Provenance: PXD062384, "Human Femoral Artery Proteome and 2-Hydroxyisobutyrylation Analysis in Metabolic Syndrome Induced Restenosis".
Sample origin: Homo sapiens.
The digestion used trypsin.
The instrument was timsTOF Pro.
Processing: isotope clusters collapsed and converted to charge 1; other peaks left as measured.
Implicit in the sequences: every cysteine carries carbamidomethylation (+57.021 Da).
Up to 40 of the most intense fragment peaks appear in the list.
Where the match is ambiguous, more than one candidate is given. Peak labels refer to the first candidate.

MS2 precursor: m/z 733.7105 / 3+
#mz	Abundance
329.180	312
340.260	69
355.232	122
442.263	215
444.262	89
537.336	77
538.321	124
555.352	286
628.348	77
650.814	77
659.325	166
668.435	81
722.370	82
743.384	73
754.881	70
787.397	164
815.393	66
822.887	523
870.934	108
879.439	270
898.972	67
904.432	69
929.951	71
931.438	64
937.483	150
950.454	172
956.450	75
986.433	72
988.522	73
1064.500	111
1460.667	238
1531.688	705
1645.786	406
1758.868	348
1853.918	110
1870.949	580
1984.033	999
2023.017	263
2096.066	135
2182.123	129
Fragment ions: 1984.03 -> y16, 1531.69 -> y12, 1870.95 -> y15, 822.89 -> y13^2+, 329.18 -> b3, 555.35 -> b5, 879.44 -> y14^2+, 1460.67 -> y11, 442.26 -> b4, 950.45 -> y7, 659.33 -> y5, 787.40 -> y6, 538.32 -> b5-17, 355.23 -> internal QLL, 1064.50 -> y8, 1853.92 -> y15-17, 870.93 -> y14-17^2+, 668.44 -> b6, 537.34 -> b5-18, 650.81 -> y10^2+, 340.26 -> internal LLL
Suggested sequence: SQLLLLACVHNYQPCVQR [very strong]
Modifications: only the fixed ones
Formula: C95H155N29O27S2
Monoisotopic mass: 2198.1089 Da
Mass error: +0.4 ppm
Intensity explained: 70%
Bond coverage: 11 of 17
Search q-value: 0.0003
Measured neutral mass: 2198.110 Da
Residues whose order the peaks leave open: S1-Q2, V9-H10, P14-R18